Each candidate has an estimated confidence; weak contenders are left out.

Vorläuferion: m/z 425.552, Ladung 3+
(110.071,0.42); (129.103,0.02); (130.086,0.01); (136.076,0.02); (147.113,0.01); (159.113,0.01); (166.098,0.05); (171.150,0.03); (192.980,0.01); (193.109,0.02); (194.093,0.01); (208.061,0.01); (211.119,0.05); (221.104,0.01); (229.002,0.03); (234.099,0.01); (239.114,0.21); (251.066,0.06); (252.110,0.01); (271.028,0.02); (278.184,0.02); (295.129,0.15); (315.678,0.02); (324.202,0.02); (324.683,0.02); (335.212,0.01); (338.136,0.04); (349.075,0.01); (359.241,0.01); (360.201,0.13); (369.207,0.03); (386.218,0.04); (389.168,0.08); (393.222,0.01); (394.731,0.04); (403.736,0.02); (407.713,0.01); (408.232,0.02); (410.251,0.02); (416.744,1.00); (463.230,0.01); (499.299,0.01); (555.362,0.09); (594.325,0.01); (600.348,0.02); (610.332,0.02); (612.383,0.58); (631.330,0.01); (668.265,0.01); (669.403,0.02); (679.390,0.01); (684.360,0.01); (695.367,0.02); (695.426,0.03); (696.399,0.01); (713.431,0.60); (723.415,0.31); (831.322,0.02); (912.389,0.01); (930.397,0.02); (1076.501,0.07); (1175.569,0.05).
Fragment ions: 147.113 (y1 +K), 594.325 (y5), 695.367 (y6 +T), 1076.501 (y9 +DEH), 1175.569 (y10 +V), 129.103 (y1-H2O), 130.086 (y1-NH3), 407.713 (y7-H2O++), 171.150 (a2), 110.071 (Imm-H), 136.076 (Imm-Y)
Match: VVDEHTGQYVK [90%]
PTMs: none; Monoisotopic mass: 1273.6303 Da; Matched intensity: 14%; Backbone bonds with an ion: 5 of 10; Organism: Homo sapiens; Neutral mass: 1273.634 Da; Residues whose order the peaks leave open: D3-H5, G7-V10

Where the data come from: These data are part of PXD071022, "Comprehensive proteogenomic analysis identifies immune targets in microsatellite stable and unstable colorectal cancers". The sample was taken from Homo sapiens. Experimental condition: material: primary tumor tissue (colon); clinical group: gastrointestinal stromal tumor; extract: HLA class I peptides (W6/32 immunoprecipitation). The analysis was done without digesting the sample with a protease. Instrument for these spectra: Orbitrap Ascend.